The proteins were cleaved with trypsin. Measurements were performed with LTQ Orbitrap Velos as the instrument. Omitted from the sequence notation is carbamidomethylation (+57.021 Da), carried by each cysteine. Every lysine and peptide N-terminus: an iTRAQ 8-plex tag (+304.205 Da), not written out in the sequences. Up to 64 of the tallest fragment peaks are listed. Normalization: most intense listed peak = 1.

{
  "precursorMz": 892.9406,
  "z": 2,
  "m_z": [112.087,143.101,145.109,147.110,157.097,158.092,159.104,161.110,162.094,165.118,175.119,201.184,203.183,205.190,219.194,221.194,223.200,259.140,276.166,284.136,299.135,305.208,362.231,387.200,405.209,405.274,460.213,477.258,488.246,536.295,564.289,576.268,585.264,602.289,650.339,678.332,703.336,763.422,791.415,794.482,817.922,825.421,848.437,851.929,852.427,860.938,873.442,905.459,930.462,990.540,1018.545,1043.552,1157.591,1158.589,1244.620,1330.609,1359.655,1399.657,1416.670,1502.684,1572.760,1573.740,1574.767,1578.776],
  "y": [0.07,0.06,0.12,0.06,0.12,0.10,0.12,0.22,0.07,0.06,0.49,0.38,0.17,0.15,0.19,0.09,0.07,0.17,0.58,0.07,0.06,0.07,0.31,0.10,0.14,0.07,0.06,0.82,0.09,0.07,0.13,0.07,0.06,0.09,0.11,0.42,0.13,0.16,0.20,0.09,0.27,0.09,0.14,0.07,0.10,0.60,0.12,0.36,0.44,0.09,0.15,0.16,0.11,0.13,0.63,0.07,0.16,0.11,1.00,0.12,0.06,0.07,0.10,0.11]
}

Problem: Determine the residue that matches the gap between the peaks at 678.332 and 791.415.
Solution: Measured gap 113.083 versus residue mass 113.084: a match to leucine or isoleucine (L/I).

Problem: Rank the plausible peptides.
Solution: GDSNLGGITNM[Oxidation]ETR
Confidence: confident

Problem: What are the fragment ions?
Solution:
112.087  immonium R-NH3
158.092  y1-NH3+
175.119  y1+
259.140  y2-NH3+
276.166  y2+
362.231  b1+
387.200  y3-H2O+
405.209  y3+
460.213  y8-H2O++
477.258  b2+
488.246  y4-CH4SO+
536.295  a3+
564.289  b3+
602.289  y11-H2O++
650.339  a4+
678.332  b4+
703.336  y6-CH4SO+
763.422  a5+
791.415  b5+
848.437  b6+
860.938  prec-CH4SO++
873.442  y8-CH4SO+
905.459  b7+
930.462  y9-CH4SO+
990.540  a8+
1018.545  b8+
1157.591  y11-CH4SO+
1158.589  y11-CH4SO+ isotope
1244.620  y12-CH4SO+

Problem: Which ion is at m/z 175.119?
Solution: For m/z 175.119, the assignment is y1+: the last residue (R), charge 1+.

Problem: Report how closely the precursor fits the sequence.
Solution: Using the theoretical m/z of 892.9411, one obtains an error of -0.6 ppm.

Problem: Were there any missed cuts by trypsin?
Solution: There are none.

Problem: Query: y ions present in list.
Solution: y1, y2 and y3.